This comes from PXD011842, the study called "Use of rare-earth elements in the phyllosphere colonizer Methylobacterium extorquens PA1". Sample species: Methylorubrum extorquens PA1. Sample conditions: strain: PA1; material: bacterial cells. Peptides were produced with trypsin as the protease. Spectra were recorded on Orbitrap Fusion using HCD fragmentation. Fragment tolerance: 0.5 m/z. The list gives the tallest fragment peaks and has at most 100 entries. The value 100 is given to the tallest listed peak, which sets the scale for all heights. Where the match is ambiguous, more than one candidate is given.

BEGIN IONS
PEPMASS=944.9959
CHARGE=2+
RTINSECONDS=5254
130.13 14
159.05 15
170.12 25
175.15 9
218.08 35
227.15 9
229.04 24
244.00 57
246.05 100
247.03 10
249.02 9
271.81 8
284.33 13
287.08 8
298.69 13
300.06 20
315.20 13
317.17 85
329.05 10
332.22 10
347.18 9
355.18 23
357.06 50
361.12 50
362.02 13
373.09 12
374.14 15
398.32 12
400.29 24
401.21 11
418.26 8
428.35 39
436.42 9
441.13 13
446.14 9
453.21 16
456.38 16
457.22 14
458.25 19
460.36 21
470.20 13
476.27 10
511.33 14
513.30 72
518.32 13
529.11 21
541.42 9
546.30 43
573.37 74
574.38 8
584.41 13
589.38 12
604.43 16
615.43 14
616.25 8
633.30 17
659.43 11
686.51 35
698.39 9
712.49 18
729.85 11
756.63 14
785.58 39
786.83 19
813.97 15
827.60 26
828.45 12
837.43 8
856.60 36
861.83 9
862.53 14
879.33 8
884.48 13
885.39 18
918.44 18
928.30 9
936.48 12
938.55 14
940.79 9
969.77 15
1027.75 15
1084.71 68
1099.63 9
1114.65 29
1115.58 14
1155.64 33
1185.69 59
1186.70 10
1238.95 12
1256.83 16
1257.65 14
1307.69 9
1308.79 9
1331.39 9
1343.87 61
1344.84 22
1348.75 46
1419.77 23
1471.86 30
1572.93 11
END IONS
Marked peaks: y1 175.15 | y3 361.12 | y4 460.36 | y5 573.37 | y6 686.51 | y7 785.58 | y8 856.60 | y9 969.77 | y10 1084.71 | y11 1155.64 | y12 1256.83 | y13 1343.87 | y15 1471.86 | y16 1572.93 | b2 246.05 | b3 317.17 | b4 418.26 | b6 546.30 | b7 633.30 | b2-NH3 229.04 | b3-NH3 300.06 | b4-H2O 400.29 | b5-NH3 458.25 | b13-H2O 1185.69 | a2 218.08 | a6 518.32 | y3 iso1 362.02 | y5 iso1 574.38 | b13-H2O iso1 1186.70 | y12 iso1 1257.65 | y13 iso1 1344.84
Interpretation: NMATGASTADLAVILVDAR
Match probability: 99%
Formula: C79H137N23O28S | Theoretical neutral mass: 1887.9724 Da | Precursor mass error: +2.6 ppm | Explained intensity: 48% | Bond coverage: 15 of 18 | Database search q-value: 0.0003 | Protein: Sulfate adenylyltransferase subunit 1 (cysN, A9W4X1) | Observed mass: 1887.977 Da | Stretches of unproven order: N1-M2, G5-A6, D17-A18